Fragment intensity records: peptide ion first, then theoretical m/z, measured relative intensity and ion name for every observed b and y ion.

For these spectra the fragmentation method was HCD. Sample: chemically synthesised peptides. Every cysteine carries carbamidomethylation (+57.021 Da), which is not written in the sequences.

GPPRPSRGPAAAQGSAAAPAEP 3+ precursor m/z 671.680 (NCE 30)
(116.071, 31) [y1] (245.113, 2) [y2] (316.150, 1) [y3] (413.203, 10) [y4] (484.240, 1) [y5] (622.336, 1) [b13++] (650.847, 1) [b14++] (694.363, 1) [b15++] (729.882, 9) [b16++] (765.400, 22) [b17++]
(800.919, 100) [b18++] (849.445, 1) [b19++] (884.964, 22) [b20++] (949.485, 69) [b21++]

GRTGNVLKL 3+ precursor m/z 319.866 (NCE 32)
(132.102, 6) [y1] (158.092, 2) [b3++] (187.144, 1) [y3++] (214.130, 29) [b2] (236.678, 2) [y4++] (260.197, 95) [y2] (315.178, 14) [b3] (372.199, 70) [b4] (373.281, 33) [y3] (472.349, 3) [y4]
(486.242, 100) [b5] (585.310, 3) [b6]

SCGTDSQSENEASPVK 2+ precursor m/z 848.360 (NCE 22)
(147.113, 24) [y1] (248.070, 56) [b2] (343.234, 100) [y3] (406.139, 16) [b4] (430.266, 56) [y4] (501.303, 25) [y5] (521.166, 33) [b5] (608.198, 17) [b6] (696.318, 19) [y13++] (724.829, 40) [y14++]
(744.389, 31) [y7] (804.844, 21) [y15++] (960.463, 91) [y9] (1088.522, 46) [y10] (1175.554, 70) [y11] (1266.454, 20) [b12] (1290.581, 57) [y12] (1353.486, 47) [b13] (1448.650, 69) [y14]

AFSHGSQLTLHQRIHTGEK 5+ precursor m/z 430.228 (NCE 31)
(147.113, 68) [y1] (167.092, 5) [y3++] (219.113, 4) [b2] (276.155, 5) [y2] (333.177, 26) [y3] (369.200, 21) [y9+++] (406.895, 6) [y10+++] (434.225, 35) [y4] (440.577, 5) [y11+++] (443.204, 6) [b4]
(484.767, 34) [y8++] (553.297, 100) [y9++] (568.976, 5) [y15+++] (571.283, 20) [y5] (609.839, 48) [y10++] (614.662, 7) [y16+++] (660.363, 77) [y11++] (684.367, 6) [y6] (716.905, 29) [y12++] (788.921, 6) [b14++]
(824.450, 6) [y14++] (968.527, 14) [y8] (1105.586, 4) [y9]

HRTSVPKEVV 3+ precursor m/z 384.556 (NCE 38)
(118.086, 21) [y1] (147.587, 9) [b2++] (198.111, 6) [b3++] (217.155, 7) [y2] (241.627, 21) [b4++] (291.161, 15) [b5++] (294.167, 15) [b2] (339.688, 6) [b6++] (395.215, 4) [b3] (403.735, 3) [b7++]
(468.257, 14) [b8++] (474.292, 4) [y4] (482.247, 47) [b4] (571.345, 3) [y5] (581.315, 100) [b5] (678.368, 2) [b6] (806.463, 5) [b7] (935.506, 1) [b8]